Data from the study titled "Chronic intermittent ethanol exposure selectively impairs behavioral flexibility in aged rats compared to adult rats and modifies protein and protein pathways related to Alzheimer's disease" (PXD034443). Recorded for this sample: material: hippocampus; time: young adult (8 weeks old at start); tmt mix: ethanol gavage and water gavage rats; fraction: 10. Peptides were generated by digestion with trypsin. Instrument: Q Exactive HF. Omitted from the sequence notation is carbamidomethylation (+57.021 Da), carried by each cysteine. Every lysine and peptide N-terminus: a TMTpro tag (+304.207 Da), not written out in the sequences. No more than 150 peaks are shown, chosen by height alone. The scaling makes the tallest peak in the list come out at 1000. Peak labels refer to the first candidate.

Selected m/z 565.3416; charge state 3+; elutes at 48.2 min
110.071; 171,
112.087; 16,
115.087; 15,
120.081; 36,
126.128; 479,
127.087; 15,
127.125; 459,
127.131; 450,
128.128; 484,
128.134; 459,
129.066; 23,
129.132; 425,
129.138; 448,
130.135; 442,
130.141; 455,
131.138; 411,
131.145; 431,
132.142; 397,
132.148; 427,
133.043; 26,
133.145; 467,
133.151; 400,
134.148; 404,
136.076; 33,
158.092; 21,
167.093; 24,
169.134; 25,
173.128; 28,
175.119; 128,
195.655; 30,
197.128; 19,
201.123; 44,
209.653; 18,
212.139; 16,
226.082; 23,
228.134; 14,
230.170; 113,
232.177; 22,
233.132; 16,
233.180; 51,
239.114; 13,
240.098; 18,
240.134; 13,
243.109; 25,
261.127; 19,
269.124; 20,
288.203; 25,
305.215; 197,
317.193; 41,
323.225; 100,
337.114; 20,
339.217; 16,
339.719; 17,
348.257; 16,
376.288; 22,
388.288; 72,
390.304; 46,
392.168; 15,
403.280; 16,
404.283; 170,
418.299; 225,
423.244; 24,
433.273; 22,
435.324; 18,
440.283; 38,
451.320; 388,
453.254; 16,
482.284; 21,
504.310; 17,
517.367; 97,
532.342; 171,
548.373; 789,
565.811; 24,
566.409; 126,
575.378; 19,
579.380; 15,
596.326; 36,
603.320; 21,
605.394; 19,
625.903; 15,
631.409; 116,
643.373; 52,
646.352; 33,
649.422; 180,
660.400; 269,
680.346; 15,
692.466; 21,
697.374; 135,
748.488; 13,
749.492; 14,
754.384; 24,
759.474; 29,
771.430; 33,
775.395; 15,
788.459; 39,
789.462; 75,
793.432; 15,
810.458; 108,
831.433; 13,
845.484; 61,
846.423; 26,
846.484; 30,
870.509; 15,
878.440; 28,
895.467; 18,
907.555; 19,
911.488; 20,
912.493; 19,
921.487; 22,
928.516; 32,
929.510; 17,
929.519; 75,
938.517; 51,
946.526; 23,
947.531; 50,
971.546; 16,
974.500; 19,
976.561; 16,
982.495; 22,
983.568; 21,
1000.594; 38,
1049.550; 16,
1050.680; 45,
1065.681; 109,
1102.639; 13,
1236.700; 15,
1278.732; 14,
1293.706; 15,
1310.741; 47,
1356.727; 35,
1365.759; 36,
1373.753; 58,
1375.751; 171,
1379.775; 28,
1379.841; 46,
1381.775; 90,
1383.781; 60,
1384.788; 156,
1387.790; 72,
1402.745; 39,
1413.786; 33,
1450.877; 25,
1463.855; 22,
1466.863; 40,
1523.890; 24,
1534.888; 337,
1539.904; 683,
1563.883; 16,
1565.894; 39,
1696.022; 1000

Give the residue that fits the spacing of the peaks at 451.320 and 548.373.
Gap of 97.053 observed, consistent with residue mass 97.053 for proline (P).

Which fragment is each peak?
tag reporter	126.128
tag reporter	127.125
tag reporter	127.131
tag reporter	128.128
tag reporter	128.134
tag reporter	129.132
tag reporter	129.138
tag reporter	130.135
tag reporter	130.141
tag reporter	131.138
tag reporter	131.145
tag reporter	132.142
tag reporter	132.148
tag reporter	133.145
tag reporter	133.151
tag reporter	134.148
tag ion	305.215
a1	390.304
b1	418.299
y1	451.320
b2	532.342
y2	548.373
y3-18	631.409
b3-17	643.373
y3	649.422
b3	660.400
y4	748.488
b4-17	771.430
b4	788.459
b5	845.484
b5 iso1	846.484
b6-18	928.516
b6	946.526

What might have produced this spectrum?
LNQQGTVTPK
Probability correct: 0.99

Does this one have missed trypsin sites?
No missed cleavages.